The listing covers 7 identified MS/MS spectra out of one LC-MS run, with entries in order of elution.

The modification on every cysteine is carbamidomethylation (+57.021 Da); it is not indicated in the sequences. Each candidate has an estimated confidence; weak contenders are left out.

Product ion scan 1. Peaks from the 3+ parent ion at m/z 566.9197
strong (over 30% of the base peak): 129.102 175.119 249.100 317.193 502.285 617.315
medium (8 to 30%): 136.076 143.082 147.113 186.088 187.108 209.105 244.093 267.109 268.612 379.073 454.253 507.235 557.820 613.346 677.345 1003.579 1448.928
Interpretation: EHGDLSENAEYHAAR, 90%
Fragment assignments:
imm(Y)	136.076
y1	175.119
b2-H2O	249.100
b2	267.109
y3	317.193
y4	454.253
y5	617.315

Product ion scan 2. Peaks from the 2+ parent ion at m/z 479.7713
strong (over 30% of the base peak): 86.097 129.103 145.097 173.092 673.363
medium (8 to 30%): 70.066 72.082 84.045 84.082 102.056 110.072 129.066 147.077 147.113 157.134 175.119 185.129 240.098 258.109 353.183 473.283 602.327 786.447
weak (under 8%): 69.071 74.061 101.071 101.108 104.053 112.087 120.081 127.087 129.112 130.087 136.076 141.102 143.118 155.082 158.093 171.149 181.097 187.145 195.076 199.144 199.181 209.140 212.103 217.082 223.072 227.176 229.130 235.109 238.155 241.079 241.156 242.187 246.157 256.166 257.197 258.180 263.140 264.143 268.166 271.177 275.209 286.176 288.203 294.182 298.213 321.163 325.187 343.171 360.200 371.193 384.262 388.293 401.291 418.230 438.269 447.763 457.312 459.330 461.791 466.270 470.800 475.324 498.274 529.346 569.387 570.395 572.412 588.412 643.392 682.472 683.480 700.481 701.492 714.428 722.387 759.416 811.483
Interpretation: TAIAELNAR, 99%
Fragment assignments:
a1	74.061
imm(E-H2O)	84.045
imm(L/I)	86.097
imm(E)	102.056
imm(R-NH3)	112.087
imm(R)	129.112
a2	145.097
b2-H2O	155.082
int AI-CO	157.134
y1-NH3	158.093
b2	173.092
y1	175.119
int AI	185.129
y2-NH3	229.130
y2	246.157
int AIA	256.166
a3	258.180
b3-H2O	268.166
b3	286.176
y3-NH3	343.171
y3	360.200
y4	473.283
y5	602.327
y6	673.363
y7	786.447

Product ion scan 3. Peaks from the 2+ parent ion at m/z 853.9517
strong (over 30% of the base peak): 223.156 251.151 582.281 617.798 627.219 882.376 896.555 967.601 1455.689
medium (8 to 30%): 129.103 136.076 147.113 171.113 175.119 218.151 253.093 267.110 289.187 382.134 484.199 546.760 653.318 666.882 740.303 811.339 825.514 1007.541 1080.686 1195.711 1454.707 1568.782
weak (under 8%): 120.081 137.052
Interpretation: MNEHDIAAPLAAALAAK, 99%
Fragment assignments:
y1-H2O	129.103
y1	147.113
y2	218.151
int HD	253.093
int EH	267.110
y3	289.187
int EHD	382.134
b10^2	546.760
b11^2	582.281
b12^2	617.798
b5	627.219
b13^2	653.318
y14^2	666.882
b6	740.303
b7	811.339
y9	825.514
b8	882.376
y10	896.555
y11	967.601
y12	1080.686
y13	1195.711

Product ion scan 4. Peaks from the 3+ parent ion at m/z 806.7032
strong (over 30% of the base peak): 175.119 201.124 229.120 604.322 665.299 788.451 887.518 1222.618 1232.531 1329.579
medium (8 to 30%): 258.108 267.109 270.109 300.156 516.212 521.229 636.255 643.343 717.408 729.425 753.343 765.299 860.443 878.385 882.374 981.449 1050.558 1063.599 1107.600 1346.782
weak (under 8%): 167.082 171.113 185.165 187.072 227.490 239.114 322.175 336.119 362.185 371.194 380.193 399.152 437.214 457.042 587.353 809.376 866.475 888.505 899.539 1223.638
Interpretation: EFAGELAEELPPEQIEDWCR, 90%
Fragment assignments:
y1	175.119
int AGE	258.108
int GEL	300.156
int EQI	371.194
b5-H2O	516.212
y3	521.229
y4	636.255
y10^2	665.299
y5	765.299
y6	878.385
y9	1232.531
y10	1329.579

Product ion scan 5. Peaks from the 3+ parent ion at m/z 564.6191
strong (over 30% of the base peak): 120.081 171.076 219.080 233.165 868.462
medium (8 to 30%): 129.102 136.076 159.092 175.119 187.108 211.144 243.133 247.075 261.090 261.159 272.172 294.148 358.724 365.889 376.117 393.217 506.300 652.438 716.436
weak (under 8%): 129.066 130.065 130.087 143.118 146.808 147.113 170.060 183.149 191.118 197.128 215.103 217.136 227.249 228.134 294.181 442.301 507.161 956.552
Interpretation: DMEMLEINPLIVM(+15.99)K, 99%
Fragment assignments:
y1-H2O	129.102
y1-NH3	130.087
y1	147.113
a2	219.080
b2	247.075
y2	294.148
y6^2	358.724
b3	376.117
y3	393.217
y4-CH4SO	442.301
y4	506.300
b4	507.161
y6-CH4SO	652.438
y6	716.436

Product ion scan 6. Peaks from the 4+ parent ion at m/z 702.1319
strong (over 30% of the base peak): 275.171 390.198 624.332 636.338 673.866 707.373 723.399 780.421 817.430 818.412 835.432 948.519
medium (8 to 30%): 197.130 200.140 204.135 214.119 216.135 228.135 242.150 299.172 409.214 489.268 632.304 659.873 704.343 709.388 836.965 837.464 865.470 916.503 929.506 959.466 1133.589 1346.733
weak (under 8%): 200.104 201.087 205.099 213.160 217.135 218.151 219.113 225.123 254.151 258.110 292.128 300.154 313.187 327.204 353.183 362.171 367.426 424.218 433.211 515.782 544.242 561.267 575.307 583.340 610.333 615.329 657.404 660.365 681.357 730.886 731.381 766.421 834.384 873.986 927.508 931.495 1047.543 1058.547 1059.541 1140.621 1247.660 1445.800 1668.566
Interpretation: GFSKPNRLEFAVVNLGQLQAFVDAGK, 99%
Fragment assignments:
int QA	200.104
int NL-CO	200.140
y2	204.135
b2	205.099
int VN	214.119
int SK	216.135
int FA	219.113
int NL	228.135
int QL	242.150
y3	275.171
b3	292.128
int LGQ	299.172
int SKP	313.187
int VNL	327.204
int FVD	362.171
y4	390.198
y8-H2O^2	409.214
int AFVD	433.211
y5	489.268
int PNRLE	610.333
b11-H2O^2	615.329
b11^2	624.332
y6	636.338
b12^2	673.866
y7	707.373
b13^2	723.399
b14^2	780.421
y8-H2O	817.430
y8-NH3	818.412
y8	835.432
b15^2	836.965
b15^2+i	837.464
b16^2	865.470
b17^2	929.506
y9-NH3	931.495
y9	948.519
y10-NH3	1059.541
y11	1133.589
b11	1247.660
b12	1346.733
b13	1445.800

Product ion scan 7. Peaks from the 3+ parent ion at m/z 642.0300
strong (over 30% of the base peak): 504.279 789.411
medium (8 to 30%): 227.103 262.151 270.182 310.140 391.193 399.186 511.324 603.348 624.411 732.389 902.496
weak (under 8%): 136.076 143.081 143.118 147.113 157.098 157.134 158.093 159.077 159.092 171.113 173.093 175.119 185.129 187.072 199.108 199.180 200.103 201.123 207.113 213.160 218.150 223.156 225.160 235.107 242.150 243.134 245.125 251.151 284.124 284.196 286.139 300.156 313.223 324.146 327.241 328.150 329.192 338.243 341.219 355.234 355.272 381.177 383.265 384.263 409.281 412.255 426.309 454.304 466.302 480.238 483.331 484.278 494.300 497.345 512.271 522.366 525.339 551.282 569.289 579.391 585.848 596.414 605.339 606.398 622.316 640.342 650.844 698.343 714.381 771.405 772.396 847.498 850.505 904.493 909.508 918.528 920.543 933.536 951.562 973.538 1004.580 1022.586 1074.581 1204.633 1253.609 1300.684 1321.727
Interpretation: VGLLAGLPETAIGEVLESR, 99%
Fragment assignments:
int GL-CO	143.118
b2	157.098
int LA-CO	157.134
y1-NH3	158.093
int GE-CO	159.077
int GL	171.113
int TA	173.093
y1	175.119
int LA	185.129
int GE	187.072
int PE-CO	199.108
int VL	213.160
int PE	227.103
int LAG	242.150
int LE	243.134
y2-NH3	245.125
y2	262.151
b3	270.182
int GLL	284.196
int GEV	286.139
int IGE	300.156
int PET-H2O	310.140
int PET	328.150
int GLLA	355.234
a4	355.272
b4	383.265
y3	391.193
int PETA	399.186
a5	426.309
b5	454.304
a6	483.331
y4	504.279
b6	511.324
int PETAI	512.271
a7	596.414
y5	603.348
b7-H2O	606.398
b7	624.411
y12^2	650.844
y6-H2O	714.381
y6	732.389
y7	789.411
b9	850.505
y8	902.496
y18-NH3^2	904.493
b10-H2O	933.536
b10	951.562
y9	973.538
b11-H2O	1004.580
b11	1022.586
y10	1074.581
y12	1300.684
b14	1321.727

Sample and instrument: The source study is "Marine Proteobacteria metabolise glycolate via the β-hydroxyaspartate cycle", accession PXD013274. Source organism: Paracoccus denitrificans PD1222. The study asks how marine Proteobacteria assimilate glyoxylate derived from glycolate, and proposes the β-hydroxyaspartate cycle. The proteome of Paracoccus denitrificans grown on glycolate was compared with growth on succinate, with four replicate cultures per carbon source. Protease: trypsin. Run on Q Exactive.